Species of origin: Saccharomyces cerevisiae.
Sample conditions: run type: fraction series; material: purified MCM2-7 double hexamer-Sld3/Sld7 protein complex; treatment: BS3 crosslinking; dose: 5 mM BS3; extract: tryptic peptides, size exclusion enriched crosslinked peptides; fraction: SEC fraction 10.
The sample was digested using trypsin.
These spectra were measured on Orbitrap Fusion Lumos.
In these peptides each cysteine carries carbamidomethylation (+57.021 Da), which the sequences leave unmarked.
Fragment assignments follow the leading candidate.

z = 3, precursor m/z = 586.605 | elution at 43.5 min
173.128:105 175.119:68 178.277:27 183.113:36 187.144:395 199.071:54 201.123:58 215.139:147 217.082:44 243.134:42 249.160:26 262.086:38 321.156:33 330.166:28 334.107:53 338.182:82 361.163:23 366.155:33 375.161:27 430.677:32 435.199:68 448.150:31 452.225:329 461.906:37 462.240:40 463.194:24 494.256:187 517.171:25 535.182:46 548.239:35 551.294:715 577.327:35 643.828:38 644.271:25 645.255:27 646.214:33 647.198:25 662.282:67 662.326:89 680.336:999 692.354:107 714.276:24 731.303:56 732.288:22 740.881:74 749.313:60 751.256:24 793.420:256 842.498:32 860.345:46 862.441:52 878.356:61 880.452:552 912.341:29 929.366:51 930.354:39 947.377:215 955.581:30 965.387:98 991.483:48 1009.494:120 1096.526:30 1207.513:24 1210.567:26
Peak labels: 173.128 = internal-SL-CO, 175.119 = y1, 183.113 = internal-SL-H2O, 187.144 = a2, 199.071 = internal-SE-H2O, 201.123 = internal-SL, 215.139 = b2, 217.082 = internal-SE, 243.134 = internal-LE, 262.086 = internal-M(ox)N, 321.156 = y2-NH3, 330.166 = internal-ESL, 334.107 = internal-GEM(ox), 338.182 = y2, 435.199 = y3-NH3, 448.150 = internal-GEM(ox)N, 452.225 = y3, 548.239 = b5, 551.294 = y4, 644.271 = b6-H2O, 645.255 = b6-NH3, 662.282 = b6, 662.326 = y5-H2O, 680.336 = y5, 731.303 = b7-H2O, 732.288 = b7-NH3, 749.313 = b7, 793.420 = y6, 860.345 = b8-H2O, 862.441 = y7-H2O, 878.356 = b8, 880.452 = y7, 947.377 = b9-H2O, 965.387 = b9, 991.483 = y8-H2O, 1009.494 = y8, 1096.526 = y9, 1207.513 = b11, 1210.567 = y10
Candidate: TLGEM(ox)NSESLEVNYR, probability 99%
PTMs: oxidation on M5
Order taken from the database: T1-L2, G3-M5